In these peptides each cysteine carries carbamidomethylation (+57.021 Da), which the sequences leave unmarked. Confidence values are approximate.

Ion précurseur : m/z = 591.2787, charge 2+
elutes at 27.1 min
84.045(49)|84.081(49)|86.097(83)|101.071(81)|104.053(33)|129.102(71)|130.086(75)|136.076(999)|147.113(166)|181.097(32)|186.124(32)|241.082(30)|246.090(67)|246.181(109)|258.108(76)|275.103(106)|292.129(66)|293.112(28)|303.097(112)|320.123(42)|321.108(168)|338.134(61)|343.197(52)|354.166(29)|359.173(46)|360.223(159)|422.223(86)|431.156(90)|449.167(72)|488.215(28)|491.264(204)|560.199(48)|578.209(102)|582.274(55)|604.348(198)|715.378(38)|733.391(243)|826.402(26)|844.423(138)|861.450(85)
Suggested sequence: [Acetyl]-DYQELMNVK
Reliability: 0.99
Lower-ranked matches: none close
PTMs: acetylation on the N-terminus
Chemical formula: C51H80N12O18S
Calculated monoisotopic mass: 1180.5434 Da
Precursor error: -0.5 ppm
Matched intensity: 92%
Bond coverage: 7 of 8
Residues the ladder does not order: D1-Y2
Fragment annotation: 84.05 = imm E-18, 84.08 = imm K-17, 86.10 = imm L/I, 101.07 = imm Q, 104.05 = imm M, 129.10 = y_1-18, 130.09 = y_1-17, 136.08 = imm Y, 147.11 = y_1, 246.09 = internal MN, 246.18 = y_2, 258.11 = internal QE, 292.13 = internal YQ, 293.11 = a_2, 303.10 = b_2-18, 321.11 = b_2, 343.20 = y_3-17, 359.17 = internal LMN, 360.22 = y_3, 422.22 = y_7-18^2, 431.16 = b_3-18, 449.17 = b_3, 488.22 = internal ELMN, 491.26 = y_4, 560.20 = b_4-18, 578.21 = b_4, 582.27 = precursor-18^2, 604.35 = y_5, 715.38 = y_6-18, 733.39 = y_6, 844.42 = y_7-17, 861.45 = y_7

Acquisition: Taxonomy: Homo sapiens. The sample: run type: fraction series; strain: Hep3B; material: cells; health: hepatocellular carcinoma; method: Q Exactive, data-dependent LC-MS/MS; fraction: fraction 23. Acquired with HCD fragmentation.